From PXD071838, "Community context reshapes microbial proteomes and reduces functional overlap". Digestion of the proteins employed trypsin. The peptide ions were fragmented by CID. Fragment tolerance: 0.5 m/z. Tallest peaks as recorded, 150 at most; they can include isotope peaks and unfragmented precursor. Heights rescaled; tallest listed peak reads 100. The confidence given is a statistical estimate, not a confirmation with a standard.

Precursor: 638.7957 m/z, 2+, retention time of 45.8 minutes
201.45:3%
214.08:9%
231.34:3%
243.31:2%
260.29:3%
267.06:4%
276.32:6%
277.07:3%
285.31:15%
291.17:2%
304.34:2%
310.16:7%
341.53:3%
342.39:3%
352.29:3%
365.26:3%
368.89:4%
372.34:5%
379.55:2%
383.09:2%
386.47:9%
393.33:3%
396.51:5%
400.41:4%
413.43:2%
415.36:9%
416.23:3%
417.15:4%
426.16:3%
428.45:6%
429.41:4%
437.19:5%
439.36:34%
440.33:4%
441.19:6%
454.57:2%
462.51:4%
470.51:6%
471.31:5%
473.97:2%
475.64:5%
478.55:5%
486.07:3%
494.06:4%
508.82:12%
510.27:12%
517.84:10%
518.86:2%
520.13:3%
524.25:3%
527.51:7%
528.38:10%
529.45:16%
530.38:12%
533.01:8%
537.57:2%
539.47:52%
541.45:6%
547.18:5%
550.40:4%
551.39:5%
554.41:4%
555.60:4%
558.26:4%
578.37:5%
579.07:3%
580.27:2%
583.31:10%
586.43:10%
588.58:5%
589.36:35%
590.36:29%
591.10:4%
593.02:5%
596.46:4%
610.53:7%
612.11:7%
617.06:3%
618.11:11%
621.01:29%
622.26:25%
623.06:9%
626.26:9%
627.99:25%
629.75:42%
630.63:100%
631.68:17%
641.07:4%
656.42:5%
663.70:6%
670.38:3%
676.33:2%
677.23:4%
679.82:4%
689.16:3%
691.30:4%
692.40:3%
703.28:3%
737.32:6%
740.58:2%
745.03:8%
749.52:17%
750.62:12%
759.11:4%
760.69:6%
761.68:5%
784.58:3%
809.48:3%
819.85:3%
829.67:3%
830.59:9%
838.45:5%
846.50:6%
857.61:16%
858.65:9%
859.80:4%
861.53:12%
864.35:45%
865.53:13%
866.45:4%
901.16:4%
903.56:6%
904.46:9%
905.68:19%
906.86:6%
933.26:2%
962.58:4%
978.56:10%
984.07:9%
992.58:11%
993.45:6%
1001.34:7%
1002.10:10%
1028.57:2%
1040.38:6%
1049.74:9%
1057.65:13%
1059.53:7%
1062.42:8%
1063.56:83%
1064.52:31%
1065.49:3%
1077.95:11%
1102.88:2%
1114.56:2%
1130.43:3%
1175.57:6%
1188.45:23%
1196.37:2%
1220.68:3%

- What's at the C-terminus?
  Lysine, symbol K.

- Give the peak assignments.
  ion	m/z
y2 +EK	276.32
y3 +Y	439.36
y4 +F	586.43
y5 +Y	749.52
y6 +D	864.35
y7 +Q	992.58
y8 +A	1063.56
y9++ +N	589.36
b3 +VNA	285.31
b5 +QD	528.38
b7 +YF	838.45
y6-H2O	846.50
b5-H2O	510.27
p-H2O++	629.75
y3 isotope	440.33
y6 isotope	865.53
y7 isotope	993.45
y8 isotope	1064.52

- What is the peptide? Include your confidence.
  - VNAQDYFYEK	firm

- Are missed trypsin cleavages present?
  No, none.

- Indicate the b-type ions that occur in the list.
  b3, b5 and b7.